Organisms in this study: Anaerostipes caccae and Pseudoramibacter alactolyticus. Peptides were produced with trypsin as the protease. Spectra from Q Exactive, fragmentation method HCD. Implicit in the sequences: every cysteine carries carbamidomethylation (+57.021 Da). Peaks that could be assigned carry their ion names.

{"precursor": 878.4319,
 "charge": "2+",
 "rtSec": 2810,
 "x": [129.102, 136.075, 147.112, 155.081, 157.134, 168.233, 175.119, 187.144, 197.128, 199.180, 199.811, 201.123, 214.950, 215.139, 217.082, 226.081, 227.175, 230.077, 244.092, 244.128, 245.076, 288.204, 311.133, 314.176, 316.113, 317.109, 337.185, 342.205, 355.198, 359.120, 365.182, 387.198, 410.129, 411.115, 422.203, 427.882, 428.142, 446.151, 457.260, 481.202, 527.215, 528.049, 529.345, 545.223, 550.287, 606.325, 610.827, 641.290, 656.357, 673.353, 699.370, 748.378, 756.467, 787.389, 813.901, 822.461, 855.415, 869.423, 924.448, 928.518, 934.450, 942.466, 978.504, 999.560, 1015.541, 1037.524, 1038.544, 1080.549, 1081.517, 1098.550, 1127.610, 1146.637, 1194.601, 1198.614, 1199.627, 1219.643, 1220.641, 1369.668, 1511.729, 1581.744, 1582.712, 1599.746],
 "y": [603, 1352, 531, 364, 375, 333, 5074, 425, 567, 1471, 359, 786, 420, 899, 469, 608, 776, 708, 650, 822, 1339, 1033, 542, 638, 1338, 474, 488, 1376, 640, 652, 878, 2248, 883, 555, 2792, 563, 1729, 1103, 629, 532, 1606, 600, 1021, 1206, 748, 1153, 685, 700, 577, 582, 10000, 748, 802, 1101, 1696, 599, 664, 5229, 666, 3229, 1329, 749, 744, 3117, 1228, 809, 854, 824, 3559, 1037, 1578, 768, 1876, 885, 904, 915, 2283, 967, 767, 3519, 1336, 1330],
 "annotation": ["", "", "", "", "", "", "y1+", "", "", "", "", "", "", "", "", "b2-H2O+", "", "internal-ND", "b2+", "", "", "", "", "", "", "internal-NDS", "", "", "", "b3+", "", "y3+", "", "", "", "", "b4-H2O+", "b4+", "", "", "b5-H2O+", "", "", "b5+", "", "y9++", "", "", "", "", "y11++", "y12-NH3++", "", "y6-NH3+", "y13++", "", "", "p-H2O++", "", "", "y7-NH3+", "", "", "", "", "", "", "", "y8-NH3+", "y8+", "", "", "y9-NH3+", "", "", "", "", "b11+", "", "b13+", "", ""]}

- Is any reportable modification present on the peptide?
  No, nothing to report.

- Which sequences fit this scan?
  ENDSVIFFNFRPDR
Estimated probability: 0.99
Alternatives: n/a

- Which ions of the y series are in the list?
  y1, y3, y8, y9, y11 and y13.